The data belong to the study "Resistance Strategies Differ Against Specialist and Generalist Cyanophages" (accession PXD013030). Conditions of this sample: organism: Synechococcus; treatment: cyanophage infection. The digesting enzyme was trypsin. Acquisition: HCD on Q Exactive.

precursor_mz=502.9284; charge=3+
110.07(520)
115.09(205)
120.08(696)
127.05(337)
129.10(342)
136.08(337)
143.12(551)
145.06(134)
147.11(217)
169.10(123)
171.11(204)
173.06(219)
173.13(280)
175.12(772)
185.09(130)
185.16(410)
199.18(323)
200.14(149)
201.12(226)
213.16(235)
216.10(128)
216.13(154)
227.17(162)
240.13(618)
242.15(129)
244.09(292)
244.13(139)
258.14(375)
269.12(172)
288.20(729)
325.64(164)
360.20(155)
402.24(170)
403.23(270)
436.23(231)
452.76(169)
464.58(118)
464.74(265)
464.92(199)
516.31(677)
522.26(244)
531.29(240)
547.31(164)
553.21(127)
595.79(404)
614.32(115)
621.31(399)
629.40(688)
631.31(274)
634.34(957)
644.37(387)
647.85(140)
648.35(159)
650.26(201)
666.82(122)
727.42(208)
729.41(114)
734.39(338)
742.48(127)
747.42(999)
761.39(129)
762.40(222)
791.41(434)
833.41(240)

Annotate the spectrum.
* 110.07 = imm H
* 136.08 = imm Y
* 175.12 = y1
* 185.09 = a2
* 403.23 = y3
* 464.58 = y11³⁺
* 464.92 = y11³⁺ iso1
* 516.31 = y4
* 629.40 = y5
* 647.85 = y10²⁺
* 648.35 = y10²⁺ iso1
* 742.48 = y6

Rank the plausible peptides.
- DPHYDHLLLVER	0.98